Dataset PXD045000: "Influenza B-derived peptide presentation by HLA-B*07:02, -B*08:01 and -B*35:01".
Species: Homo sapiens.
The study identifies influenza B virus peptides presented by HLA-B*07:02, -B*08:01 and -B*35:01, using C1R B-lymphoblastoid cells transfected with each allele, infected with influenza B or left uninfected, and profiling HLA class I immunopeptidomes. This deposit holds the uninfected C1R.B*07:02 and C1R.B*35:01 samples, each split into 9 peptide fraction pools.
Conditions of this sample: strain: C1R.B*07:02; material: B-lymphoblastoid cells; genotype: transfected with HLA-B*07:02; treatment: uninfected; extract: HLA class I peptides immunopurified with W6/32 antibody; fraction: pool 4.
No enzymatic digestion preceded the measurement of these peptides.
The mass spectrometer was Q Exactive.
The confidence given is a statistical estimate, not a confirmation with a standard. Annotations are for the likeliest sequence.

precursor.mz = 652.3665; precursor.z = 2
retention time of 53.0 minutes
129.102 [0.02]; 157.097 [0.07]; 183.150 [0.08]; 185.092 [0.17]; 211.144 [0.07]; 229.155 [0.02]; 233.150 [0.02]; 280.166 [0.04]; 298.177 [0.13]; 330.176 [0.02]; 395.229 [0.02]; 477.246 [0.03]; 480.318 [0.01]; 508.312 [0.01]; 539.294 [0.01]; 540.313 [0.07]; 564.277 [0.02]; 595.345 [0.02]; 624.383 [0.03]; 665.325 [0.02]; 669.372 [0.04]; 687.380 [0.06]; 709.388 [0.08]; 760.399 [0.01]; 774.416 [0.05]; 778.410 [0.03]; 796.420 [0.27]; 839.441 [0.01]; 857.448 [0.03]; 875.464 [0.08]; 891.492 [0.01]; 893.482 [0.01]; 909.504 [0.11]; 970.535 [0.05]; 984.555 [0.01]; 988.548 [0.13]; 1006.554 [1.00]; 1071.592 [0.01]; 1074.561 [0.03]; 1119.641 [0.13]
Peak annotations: y2 +TL at 233.15, y8 at 796.42, y9 +L at 909.50, y10 +P at 1006.55, y11 +L at 1119.64, b2 +SP at 185.09, b3 +L at 298.18, b4 +P at 395.23, b5 +L at 508.31, b6 +S at 595.35, b8 +GG at 709.39, b10 +KF at 984.56, b11 +S at 1071.59, y8-H2O at 778.41, y9-H2O at 891.49, y10-H2O at 988.55, b3-H2O at 280.17, a2 at 157.10, a5 at 480.32, internal-PL-CO at 183.15, internal-PL at 211.14, internal-SGGK at 330.18, internal-PLSGGK at 540.31
Candidate: SPLPLSGGKFSTL, probability 99%
Modified residues: none
Calculated monoisotopic mass: 1302.7184 Da
Precursor mass error: +0.1 ppm
Precursor neutral mass: 1302.718 Da
Order not fixed by the main ion series: S1-P2, K9-F10, T12-L13